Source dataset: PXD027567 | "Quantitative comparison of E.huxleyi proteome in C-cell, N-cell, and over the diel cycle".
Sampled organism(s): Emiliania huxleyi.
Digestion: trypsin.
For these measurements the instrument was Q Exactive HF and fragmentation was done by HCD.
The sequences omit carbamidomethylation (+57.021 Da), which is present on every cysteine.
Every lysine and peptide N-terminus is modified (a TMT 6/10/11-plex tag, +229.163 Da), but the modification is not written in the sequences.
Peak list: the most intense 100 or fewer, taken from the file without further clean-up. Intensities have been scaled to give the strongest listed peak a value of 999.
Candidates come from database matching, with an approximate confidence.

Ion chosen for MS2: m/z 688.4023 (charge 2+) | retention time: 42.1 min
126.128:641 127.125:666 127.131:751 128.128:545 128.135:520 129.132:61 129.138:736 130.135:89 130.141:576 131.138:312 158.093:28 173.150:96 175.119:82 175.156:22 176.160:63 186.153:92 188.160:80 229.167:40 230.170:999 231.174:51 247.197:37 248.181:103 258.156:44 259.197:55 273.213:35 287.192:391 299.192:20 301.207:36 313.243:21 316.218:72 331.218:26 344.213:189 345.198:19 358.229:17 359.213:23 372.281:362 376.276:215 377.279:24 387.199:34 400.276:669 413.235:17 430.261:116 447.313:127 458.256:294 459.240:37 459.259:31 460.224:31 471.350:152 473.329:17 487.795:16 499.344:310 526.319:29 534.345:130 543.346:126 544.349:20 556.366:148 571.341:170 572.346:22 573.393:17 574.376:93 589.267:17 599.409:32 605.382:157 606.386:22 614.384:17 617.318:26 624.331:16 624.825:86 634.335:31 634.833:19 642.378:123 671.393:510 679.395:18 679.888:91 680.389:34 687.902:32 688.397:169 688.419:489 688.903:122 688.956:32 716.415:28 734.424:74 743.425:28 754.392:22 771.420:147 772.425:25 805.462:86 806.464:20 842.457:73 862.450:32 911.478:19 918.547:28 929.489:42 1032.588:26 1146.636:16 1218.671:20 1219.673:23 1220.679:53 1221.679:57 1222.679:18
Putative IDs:
#1 NNLAEASAK, 99%
Modified residues: only the fixed ones
Chemical formula: C53[13C]8H104N14[15N]2O19
Monoisotopic mass: 1374.7873 Da
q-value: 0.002
Taxon: Emiliania huxleyi
Order not fixed by the main ion series: none
Fragment ions:
126.13,tag reporter
127.13,tag reporter
127.13,tag reporter
128.13,tag reporter
128.14,tag reporter
129.13,tag reporter
129.14,tag reporter
130.14,tag reporter
130.14,tag reporter
131.14,tag reporter
230.17,whole tag
231.17,whole tag M+1
316.22,a1
344.21,b1
376.28,y1
377.28,y1 M+1
430.26,a2
447.31,y2
458.26,b2
459.26,b2 M+1
534.35,y3
543.35,a3
544.35,a3 M+1
571.34,b3
572.35,b3 M+1
605.38,y4
606.39,y4 M+1
614.38,a4
642.38,b4
679.40,prec-H2O++
679.89,prec-NH3++
680.39,prec-NH3++ M+1
688.40,prec++
688.90,prec++ M+1
716.42,y5-H2O
734.42,y5
743.43,a5
754.39,b5-NH3
771.42,b5
772.43,b5 M+1
805.46,y6
806.46,y6 M+1
842.46,b6
911.48,b7-H2O
918.55,y7
929.49,b7
1032.59,y8